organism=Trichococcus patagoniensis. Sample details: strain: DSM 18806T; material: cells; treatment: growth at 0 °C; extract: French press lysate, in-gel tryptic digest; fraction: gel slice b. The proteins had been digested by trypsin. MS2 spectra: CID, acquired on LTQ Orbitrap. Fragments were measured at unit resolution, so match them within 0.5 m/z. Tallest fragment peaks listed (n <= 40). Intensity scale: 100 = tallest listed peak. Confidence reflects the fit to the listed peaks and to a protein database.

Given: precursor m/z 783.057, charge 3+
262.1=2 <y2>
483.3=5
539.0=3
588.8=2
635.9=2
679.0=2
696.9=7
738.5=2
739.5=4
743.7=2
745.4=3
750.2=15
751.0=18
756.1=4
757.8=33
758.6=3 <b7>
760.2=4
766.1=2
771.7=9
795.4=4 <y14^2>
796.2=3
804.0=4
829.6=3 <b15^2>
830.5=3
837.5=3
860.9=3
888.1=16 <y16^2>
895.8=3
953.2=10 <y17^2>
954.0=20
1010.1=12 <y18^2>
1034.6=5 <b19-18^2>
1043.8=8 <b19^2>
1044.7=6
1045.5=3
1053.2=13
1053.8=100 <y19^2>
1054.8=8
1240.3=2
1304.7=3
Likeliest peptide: IQSLMNADQSIVNENANKDSR
Posterior probability: 90%
Mods: none; Molecular formula: C94H159N31O37S; Monoisotopic mass: 2346.1234 Da; Intensity explained: 46%; Bonds covered: 7 of 20; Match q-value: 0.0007; Protein: Ribonucleoside-triphosphate reductase class III catalytic subunit (C8U37_11194, A0A2T5IJN1); Protein positions: 129-149; Taxon: Trichococcus patagoniensis